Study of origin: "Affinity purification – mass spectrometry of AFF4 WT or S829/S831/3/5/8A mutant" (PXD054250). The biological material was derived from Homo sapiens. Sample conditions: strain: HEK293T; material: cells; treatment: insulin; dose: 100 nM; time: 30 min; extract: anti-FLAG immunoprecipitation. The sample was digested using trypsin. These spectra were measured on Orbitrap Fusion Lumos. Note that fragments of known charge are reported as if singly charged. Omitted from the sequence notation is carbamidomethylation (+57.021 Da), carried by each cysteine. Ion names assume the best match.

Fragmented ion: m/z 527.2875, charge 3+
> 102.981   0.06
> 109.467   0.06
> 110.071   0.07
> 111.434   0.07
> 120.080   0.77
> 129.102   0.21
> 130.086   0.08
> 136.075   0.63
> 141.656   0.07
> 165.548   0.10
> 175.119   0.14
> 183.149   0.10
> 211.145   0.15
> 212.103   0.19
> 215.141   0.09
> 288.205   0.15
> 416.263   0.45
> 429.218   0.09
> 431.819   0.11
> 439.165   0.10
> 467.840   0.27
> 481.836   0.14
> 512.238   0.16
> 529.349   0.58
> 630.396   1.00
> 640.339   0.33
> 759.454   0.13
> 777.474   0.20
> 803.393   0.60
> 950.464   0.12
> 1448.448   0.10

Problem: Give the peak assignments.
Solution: 120.080 (imm F); 136.075 (imm Y); 175.119 (y(1)); 183.149 (internal-PL-CO); 211.145 (internal-PL); 215.141 (internal-TL); 288.205 (y(2)); 416.263 (y(3)); 512.238 (internal-PLDGE); 529.349 (y(4)); 630.396 (y(5)); 640.339 (b(6)); 759.454 (y(6)-H2O); 777.474 (y(6)); 803.393 (b(7)); 950.464 (b(8))

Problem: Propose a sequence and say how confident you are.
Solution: KPLDGEYFTLQIR (99%)

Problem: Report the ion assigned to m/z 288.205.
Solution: m/z 288.205 represents y(2), namely the last 2 residues (IR), charge 1+.

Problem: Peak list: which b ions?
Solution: b6, b7 and b8.